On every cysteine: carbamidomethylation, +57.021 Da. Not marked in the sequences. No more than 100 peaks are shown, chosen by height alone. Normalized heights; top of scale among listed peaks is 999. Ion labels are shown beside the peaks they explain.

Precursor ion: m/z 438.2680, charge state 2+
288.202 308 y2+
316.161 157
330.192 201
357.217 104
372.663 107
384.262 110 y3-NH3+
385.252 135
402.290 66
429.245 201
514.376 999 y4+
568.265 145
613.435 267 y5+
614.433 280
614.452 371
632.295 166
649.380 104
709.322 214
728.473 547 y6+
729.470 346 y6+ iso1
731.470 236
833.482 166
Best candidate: FDVILLR, 0.90
Precursor mass error: -7.1 ppm
Intensity explained: 49%
Bonds covered: 4 of 6
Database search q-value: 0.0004

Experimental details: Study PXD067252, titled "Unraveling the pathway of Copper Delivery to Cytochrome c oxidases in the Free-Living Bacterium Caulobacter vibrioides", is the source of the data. Sample organism: Caulobacter vibrioides NA1000. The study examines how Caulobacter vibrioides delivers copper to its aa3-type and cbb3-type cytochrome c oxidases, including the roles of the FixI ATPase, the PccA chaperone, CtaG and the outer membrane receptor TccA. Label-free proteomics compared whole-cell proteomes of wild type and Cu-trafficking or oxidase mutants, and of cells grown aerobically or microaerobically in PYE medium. Sample conditions: strain: NA1000; material: whole cells. Cleavage enzyme: trypsin. Recorded on timsTOF Pro.